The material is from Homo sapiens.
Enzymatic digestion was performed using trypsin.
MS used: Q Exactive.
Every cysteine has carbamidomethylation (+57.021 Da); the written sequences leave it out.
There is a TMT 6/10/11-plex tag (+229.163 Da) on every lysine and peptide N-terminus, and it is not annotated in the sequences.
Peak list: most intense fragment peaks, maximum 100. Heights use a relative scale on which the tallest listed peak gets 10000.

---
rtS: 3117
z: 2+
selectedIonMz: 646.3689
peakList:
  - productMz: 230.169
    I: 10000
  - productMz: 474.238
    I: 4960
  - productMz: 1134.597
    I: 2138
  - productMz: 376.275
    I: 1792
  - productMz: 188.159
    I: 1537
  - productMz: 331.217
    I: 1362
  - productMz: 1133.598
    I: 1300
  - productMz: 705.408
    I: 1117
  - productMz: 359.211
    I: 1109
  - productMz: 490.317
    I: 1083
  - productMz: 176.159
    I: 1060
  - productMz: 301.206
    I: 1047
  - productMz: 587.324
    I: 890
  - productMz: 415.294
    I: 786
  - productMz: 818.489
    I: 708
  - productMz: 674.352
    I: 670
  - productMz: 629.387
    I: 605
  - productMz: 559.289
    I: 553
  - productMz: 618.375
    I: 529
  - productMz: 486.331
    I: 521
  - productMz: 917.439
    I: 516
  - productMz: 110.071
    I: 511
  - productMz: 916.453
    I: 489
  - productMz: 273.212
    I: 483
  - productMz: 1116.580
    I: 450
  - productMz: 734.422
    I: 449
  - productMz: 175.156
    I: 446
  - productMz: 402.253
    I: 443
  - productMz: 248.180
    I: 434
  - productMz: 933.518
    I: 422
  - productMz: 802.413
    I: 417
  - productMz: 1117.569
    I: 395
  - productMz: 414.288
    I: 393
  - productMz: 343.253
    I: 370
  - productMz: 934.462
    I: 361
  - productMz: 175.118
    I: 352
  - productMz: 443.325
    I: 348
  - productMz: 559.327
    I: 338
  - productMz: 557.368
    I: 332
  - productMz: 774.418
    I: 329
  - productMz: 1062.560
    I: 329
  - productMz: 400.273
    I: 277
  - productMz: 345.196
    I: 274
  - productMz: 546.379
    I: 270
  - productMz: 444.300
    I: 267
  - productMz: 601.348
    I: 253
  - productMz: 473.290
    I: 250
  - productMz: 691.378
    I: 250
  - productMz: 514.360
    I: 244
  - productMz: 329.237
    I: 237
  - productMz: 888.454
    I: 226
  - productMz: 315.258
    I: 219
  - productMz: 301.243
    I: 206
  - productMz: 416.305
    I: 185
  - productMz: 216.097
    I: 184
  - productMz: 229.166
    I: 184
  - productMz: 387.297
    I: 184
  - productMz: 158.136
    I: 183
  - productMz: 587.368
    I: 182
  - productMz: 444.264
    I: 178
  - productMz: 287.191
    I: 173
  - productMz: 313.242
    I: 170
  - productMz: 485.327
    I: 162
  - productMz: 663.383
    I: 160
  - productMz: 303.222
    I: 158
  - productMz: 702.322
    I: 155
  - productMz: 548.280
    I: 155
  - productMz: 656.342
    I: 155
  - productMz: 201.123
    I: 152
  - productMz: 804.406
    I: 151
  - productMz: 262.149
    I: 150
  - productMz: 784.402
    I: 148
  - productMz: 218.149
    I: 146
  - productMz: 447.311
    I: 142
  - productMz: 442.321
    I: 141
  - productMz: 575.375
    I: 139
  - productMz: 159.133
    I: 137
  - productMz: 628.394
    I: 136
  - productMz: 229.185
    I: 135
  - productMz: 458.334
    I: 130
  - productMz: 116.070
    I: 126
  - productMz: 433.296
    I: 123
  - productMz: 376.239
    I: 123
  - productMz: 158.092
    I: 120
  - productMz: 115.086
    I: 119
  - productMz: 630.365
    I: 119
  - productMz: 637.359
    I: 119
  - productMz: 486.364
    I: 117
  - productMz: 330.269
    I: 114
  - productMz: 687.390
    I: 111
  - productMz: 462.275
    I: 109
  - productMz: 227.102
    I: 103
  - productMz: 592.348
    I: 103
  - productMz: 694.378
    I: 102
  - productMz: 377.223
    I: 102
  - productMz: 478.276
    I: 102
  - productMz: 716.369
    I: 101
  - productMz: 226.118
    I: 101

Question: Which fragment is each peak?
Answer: 376.275: y1+; 490.317: y2+; 618.375: y3+; 705.408: y4+; 818.489: y5+; 933.518: y6+; 359.211: b1+; 474.238: b2+; 587.324: b3+; 674.352: b4+; 802.413: b5+; 916.453: b6+; 473.290: y2-NH3+; 601.348: y3-NH3+; 687.390: y4-H2O+; 656.342: b4-H2O+; 784.402: b5-H2O+; 331.217: a1+; 559.327: a3+; 774.418: a5+; 888.454: a6+; 637.359: parent-H2O++; 230.169: intact tag

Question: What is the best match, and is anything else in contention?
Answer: EDISQNK [0.99]

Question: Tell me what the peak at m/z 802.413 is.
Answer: m/z 802.413 represents b5+, namely the first 5 residues (EDISQ), charge 1+.